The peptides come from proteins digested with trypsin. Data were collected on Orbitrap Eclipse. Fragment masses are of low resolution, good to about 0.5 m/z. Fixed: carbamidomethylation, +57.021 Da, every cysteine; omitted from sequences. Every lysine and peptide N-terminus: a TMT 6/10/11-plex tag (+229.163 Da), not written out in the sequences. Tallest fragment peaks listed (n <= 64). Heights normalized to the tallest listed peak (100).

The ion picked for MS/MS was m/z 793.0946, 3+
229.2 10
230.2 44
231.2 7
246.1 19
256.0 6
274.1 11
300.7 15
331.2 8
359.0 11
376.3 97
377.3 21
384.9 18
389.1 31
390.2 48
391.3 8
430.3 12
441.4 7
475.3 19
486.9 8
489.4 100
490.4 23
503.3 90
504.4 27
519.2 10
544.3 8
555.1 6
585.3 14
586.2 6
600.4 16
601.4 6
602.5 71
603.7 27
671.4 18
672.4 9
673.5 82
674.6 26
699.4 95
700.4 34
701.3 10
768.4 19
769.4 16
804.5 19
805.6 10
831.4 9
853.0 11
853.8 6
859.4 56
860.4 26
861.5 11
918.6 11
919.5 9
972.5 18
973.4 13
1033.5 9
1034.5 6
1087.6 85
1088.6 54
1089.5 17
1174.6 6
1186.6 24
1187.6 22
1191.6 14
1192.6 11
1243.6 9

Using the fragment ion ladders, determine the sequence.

Charge 3+ and m/z 793.0946 put the neutral mass of the precursor at 2376.262 Da.

y ions, from the C-terminus, starting at water plus a proton (19.018):
y1 376.3: +357.3 = K(+229.16)
y2 489.4: +113.1 = L/I
y3 602.5: +113.1 = L/I
y4 673.5: +71.0 = A
y5 804.5: +131.0 = M
y6 918.6: +114.1 = N
y7 1033.5: +114.9 = D
y9 1191.6: +158.1 = a gap that fits A + S, or G + T (order open)
Whole peptide (MH+) minus the last y ion: 1185.7 = an unassigned stretch

b series read N-terminus first; origin at a proton (1.007):
b1 390.2: +389.2 = C(+57.02) with the terminal +229.16
b2 503.3: +113.1 = L/I
b3 600.4: +97.1 = P
b4 699.4: +99.0 = V
b5 859.4: +160.0 = C(+57.02)
b6 972.5: +113.1 = L/I
b7 1087.6: +115.1 = D
b8 1186.6: +99.0 = V
b9 1243.6: +57.0 = G

b 1243.6 plus y 1033.5 differs from the neutral mass plus two protons by 101.2 = T

Match = CLPVCIDVGTDNMALLK, mass (calc.) = 2376.262 Da. These steps cannot tell L from I.

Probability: 99%
Labelled peaks: 376.3 y1+, 377.3 y1+ isotope, 390.2 b1+, 391.3 b1+ isotope, 475.3 a2+, 489.4 y2+, 490.4 y2+ isotope, 503.3 b2+, 504.4 b2+ isotope, 544.3 b7++, 600.4 b3+, 601.4 b3+ isotope, 602.5 y3+, 603.7 y3+ isotope, 671.4 a4+, 673.5 y4+, 674.6 y4+ isotope, 699.4 b4+, 700.4 b4+ isotope, 804.5 y5+, 805.6 y5+ isotope, 853.0 b13++, 859.4 b5+, 860.4 b5+ isotope, 918.6 y6+, 919.5 y6+ isotope, 972.5 b6+, 973.4 b6+ isotope, 1033.5 y7+, 1034.5 y7+ isotope, 1087.6 b7+, 1088.6 b7+ isotope, 1174.6 y9-NH3+, 1186.6 b8+, 1187.6 b8+ isotope, 1191.6 y9+, 1192.6 y9+ isotope, 1243.6 b9+